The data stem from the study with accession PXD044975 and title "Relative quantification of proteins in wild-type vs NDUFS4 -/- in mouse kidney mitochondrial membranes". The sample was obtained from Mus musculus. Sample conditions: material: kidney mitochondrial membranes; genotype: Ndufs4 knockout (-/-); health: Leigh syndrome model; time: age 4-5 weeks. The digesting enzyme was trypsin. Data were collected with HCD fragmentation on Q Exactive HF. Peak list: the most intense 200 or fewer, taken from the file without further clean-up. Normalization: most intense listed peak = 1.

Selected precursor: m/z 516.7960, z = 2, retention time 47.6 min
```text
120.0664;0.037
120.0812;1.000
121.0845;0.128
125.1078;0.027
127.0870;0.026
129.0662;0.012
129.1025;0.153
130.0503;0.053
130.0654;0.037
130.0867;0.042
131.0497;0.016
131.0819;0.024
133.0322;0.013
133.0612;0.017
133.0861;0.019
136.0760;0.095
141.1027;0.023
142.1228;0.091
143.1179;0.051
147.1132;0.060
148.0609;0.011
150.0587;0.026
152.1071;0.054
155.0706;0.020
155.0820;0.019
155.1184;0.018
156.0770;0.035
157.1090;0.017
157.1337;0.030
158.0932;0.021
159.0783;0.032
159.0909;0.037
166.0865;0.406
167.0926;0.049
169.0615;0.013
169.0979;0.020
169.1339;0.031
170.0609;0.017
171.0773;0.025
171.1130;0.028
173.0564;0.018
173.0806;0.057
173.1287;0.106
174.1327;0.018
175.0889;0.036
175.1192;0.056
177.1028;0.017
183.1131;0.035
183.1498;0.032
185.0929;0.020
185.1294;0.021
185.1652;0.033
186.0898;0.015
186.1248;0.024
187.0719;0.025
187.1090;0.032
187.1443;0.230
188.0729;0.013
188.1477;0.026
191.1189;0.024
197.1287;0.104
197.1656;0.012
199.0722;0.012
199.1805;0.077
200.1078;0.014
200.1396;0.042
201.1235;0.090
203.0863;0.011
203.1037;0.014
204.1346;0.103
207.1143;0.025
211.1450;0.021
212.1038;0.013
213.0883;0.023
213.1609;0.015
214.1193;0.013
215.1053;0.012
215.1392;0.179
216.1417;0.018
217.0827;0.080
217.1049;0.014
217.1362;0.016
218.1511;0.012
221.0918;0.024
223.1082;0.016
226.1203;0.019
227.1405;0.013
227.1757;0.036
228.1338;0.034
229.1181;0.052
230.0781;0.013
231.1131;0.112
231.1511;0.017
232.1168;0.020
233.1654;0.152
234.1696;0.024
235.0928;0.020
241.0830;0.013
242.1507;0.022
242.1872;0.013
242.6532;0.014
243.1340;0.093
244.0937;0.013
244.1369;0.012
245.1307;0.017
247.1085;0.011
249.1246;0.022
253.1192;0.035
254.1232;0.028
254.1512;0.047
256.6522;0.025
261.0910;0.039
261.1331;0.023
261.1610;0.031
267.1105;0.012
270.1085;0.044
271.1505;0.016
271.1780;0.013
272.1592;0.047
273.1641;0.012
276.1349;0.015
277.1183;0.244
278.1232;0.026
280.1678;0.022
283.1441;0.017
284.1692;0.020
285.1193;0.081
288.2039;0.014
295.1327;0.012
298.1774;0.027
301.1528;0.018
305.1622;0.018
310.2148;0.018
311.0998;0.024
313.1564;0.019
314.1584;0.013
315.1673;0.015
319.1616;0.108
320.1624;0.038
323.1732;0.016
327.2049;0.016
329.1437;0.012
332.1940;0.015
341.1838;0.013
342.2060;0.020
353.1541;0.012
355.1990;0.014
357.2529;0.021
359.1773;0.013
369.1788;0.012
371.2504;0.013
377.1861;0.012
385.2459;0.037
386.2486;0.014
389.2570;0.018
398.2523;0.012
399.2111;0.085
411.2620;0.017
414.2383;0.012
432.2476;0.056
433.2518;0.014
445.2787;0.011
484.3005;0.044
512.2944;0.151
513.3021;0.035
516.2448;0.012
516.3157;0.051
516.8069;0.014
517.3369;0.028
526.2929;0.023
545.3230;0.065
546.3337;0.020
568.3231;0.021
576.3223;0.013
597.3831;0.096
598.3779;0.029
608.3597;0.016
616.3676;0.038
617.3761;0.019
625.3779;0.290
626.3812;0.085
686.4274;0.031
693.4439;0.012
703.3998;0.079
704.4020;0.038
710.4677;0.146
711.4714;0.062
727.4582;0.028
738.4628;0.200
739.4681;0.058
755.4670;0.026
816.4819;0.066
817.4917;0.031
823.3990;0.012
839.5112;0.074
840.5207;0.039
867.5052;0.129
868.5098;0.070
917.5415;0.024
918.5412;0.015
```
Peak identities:
immonium F: 120.08
y1+: 166.09
b5+: 625.38
y2-H2O+: 277.12
b6+: 738.46
b4+: 512.29
a6+: 710.47
b7+: 867.51
immonium F 13C: 121.08
a5+: 597.38
b3+: 399.21
b5+ 13C: 626.38
a7+: 839.51
b7+ 13C: 868.51
a6+ 13C: 711.47
b6+ 13C: 739.47
a4+: 484.30
a7+ 13C: 840.52
y5-H2O+: 616.37
b4+ 13C: 513.30
y2-H2O+ 13C: 278.12
b4++: 256.65
y5-H2O+ 13C: 617.38
b2+: 271.15
y2+: 295.13
Peptide call: RNQLLLEF (prob. 0.95)
Mods: none | Elemental formula: C47H77N13O13 | Explained intensity: 38% | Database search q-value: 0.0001 | Protein: Protein NipSnap homolog 1 (Nipsnap1, O55125) | Location: 163-170 | Protein's organism: Mus musculus | Observed mass: 1031.577 Da | Order taken from the database: R1-N2